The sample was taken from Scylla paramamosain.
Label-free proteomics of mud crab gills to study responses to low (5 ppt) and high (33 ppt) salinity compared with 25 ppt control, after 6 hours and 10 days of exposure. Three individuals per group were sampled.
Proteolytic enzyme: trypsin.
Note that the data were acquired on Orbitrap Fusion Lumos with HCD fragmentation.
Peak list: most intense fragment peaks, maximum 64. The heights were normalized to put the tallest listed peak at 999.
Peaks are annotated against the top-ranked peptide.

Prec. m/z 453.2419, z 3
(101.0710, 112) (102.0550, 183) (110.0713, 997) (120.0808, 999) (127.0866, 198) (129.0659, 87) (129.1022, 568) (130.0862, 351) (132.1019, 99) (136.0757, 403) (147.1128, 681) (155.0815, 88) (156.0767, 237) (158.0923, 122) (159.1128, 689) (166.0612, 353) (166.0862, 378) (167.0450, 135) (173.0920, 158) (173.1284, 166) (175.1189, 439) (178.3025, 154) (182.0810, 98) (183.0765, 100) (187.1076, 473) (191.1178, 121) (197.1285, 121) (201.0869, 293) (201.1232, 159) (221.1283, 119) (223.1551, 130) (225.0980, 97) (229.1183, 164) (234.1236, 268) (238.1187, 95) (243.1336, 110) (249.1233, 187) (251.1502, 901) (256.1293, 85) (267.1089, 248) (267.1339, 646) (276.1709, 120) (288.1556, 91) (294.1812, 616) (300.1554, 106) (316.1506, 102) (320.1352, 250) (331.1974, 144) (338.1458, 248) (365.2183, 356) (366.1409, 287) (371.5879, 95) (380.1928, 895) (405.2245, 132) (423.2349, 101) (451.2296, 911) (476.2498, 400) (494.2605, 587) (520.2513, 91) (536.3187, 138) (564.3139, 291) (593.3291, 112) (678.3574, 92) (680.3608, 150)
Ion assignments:
| m/z | ion |
|---|---|
| 102.0550 | immonium E |
| 110.0713 | immonium H |
| 120.0808 | immonium F |
| 129.1022 | y1-H2O |
| 130.0862 | y1-NH3 |
| 147.1128 | y1 |
| 159.1128 | internal SV-CO |
| 173.0920 | internal EA-CO |
| 183.0765 | internal EA-H2O |
| 187.1076 | internal SV |
| 201.0869 | internal EA |
| 201.1232 | internal VE-CO |
| 223.1551 | a2 |
| 229.1183 | internal VE |
| 251.1502 | b2 |
| 267.1089 | internal HE |
| 276.1709 | y2-H2O |
| 294.1812 | y2 |
| 300.1554 | internal VEA |
| 316.1506 | internal SVE |
| 320.1352 | internal HEA-H2O |
| 338.1458 | internal HEA |
| 365.2183 | y3 |
| 380.1928 | b3 |
| 423.2349 | a4 |
| 451.2296 | b4 |
| 476.2498 | y4-H2O |
| 494.2605 | y4 |
| 536.3187 | a5 |
| 564.3139 | b5 |
| 593.3291 | y5 |
| 678.3574 | b6 |
| 680.3608 | y6 |
Candidate sequences:
#1 IHEALNSVEAFK (0.99)
PTMs: none | Mass error: +0.1 ppm | Matched intensity: 69% | Cleavages seen: 10 of 11 | Source protein: maleylacetoacetate isomerase (O3P69_003691, A0AAW0UGG4) | Location: 186-197 | Species: Scylla paramamosain | Precursor neutral mass: 1356.704 Da | Residues whose order the peaks leave open: I1-H2